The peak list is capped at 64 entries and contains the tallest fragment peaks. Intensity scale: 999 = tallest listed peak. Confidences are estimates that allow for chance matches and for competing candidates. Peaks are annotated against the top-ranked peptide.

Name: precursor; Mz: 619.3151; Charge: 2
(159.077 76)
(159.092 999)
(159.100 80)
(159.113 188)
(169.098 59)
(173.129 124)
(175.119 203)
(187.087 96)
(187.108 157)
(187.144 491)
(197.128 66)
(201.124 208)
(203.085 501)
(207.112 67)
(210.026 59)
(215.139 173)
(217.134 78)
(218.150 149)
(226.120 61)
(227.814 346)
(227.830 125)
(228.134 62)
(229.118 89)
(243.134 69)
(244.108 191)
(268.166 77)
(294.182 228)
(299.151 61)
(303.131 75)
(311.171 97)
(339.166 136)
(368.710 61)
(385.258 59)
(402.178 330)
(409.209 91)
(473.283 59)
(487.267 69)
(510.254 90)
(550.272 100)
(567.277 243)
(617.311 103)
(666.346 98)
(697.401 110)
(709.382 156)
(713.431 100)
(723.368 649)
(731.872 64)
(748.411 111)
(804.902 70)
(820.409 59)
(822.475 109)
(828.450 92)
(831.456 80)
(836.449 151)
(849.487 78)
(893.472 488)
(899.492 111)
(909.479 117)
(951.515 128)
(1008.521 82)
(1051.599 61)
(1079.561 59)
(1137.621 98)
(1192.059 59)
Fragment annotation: 159.077 is b2, 159.092 is immonium W, 228.134 is GIG internal, 294.182 is y2, 402.178 is b4, 409.209 is y3, 510.254 is y4, 567.277 is y5, 666.346 is y6, 723.368 is y7, 836.449 is y8, 893.472 is y9, 1079.561 is y10
Sequence: TGWGIGVGTDFK [0.99]
Modified residues: none; Chemical formula: C57H84N14O17; Monoisotopic mass: 1236.6139 Da; Share of listed intensity explained: 37%; Backbone bonds with an ion: 9 of 11; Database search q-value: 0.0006; Precursor neutral mass: 1236.616 Da

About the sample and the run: Digestion of the proteins employed trypsin. MS used: Orbitrap Exploris 240.